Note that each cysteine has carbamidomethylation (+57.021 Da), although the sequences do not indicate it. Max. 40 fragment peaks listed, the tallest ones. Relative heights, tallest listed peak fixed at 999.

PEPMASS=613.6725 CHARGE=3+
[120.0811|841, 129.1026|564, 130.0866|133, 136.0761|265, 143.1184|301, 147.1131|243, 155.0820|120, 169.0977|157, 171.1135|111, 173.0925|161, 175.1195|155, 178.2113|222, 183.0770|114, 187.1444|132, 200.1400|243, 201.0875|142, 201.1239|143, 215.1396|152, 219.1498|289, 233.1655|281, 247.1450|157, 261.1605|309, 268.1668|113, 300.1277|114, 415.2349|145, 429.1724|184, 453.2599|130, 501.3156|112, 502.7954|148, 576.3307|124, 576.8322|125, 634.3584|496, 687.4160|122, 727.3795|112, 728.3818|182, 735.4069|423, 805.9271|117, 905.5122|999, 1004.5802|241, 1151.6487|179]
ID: no confident match
Precursor neutral mass: 1837.996 Da

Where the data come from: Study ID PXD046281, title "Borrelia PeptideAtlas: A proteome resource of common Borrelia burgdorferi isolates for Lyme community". Organism of origin: Borreliella burgdorferi. The sample: run type: fraction series; strain: B31-5A4; extract: total proteome, high pH reversed-phase fractionation; fraction: fraction 11.